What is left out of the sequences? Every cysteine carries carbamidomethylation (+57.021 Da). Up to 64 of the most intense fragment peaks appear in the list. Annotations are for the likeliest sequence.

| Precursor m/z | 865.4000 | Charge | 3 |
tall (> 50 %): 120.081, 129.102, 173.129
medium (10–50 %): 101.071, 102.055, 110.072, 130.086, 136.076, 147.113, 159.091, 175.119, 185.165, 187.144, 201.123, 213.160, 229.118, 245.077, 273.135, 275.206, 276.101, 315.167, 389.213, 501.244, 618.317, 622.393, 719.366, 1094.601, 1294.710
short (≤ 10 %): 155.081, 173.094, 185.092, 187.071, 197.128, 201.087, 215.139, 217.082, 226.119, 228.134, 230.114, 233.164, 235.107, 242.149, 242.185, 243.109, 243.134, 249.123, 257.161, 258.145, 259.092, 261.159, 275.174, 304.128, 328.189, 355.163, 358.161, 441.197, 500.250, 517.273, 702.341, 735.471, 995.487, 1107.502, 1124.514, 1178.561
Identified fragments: {"Imm-F": 120.081, "y1-H2O+": 129.102, "a2+": 173.129, "b2+": 201.123, "y6+": 719.366, "y1+": 147.113, "Imm-E": 102.055, "Imm-Q": 101.071, "y3+": 389.213, "y5+": 618.317, "Imm-W": 159.091, "y1-NH3+": 130.086, "b4+": 501.244, "b3+": 315.167, "internal LN": 228.134, "y8+": 995.487, "internal SF": 235.107, "internal QN": 243.109, "internal TF": 249.123, "y2-NH3+": 258.145, "internal AE-CO": 173.094, "internal TQ": 230.114, "y2-H2O+": 257.161, "internal AE": 201.087, "y9-NH3+": 1107.502, "y4+": 517.273, "y9+": 1124.514, "y6-NH3+": 702.341, "y4-NH3+": 500.250, "y2+": 275.174, "internal EE": 259.092}
Proposed sequence: SLNWSSFVDNTFAEEFTTQNQK as its M+1 isotope
Confidence: 85%
Modified residues: none
Molecular formula: C115H165N29O40
Explained intensity: 61%
Protein: LIM domain and actin-binding protein 1 (LIMA1, Q9UHB6)
Observed mass: 2593.178 Da (M+1 peak)
Residues the ladder does not order: S1-L2, S5-A13, E15-F16

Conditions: organism=Homo sapiens. Sample conditions: strain: primary human umbilical vein endothelial cells (HUVEC); material: cells; extract: nuclear protein fraction; treatment: untreated control; method: Q Exactive, data-dependent label-free. Digestion protease: trypsin. These are HCD spectra.